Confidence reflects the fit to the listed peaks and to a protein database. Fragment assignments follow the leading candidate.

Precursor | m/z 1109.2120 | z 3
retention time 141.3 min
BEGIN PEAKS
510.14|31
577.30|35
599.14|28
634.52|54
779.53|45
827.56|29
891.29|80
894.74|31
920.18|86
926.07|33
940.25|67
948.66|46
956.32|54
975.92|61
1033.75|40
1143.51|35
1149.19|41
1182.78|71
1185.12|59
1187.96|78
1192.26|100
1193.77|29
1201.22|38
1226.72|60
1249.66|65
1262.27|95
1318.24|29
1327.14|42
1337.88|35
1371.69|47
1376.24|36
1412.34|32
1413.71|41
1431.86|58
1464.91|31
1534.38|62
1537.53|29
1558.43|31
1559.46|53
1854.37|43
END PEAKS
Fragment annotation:
ion	m/z
y13	1413.71
y27^2	1318.24
y29^2	1431.86
b20^2	956.32
y8 or b8	940.25
Match: LPHNIDLHAVTGQGGGAEGSFTAPGHSSTFSFK with an M+1 precursor (0.50)
Precursor neutral mass: 3324.614 Da (M+1 peak)

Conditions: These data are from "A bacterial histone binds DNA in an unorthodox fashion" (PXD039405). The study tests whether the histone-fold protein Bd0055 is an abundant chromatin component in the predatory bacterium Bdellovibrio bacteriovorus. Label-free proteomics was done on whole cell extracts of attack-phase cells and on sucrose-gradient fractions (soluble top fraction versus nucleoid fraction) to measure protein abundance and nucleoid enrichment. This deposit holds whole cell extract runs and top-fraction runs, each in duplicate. Recorded for this sample: organism: Bdellovibrio bacteriovorus; material: cells; extract: sucrose gradient top fraction (soluble cytosolic proteins); method: LTQ Orbitrap Velos, CID, 120 min stepped gradient. The enzyme used for digestion was trypsin. The data were collected using CID fragmentation. Expect fragment mass errors of up to 0.5 m/z.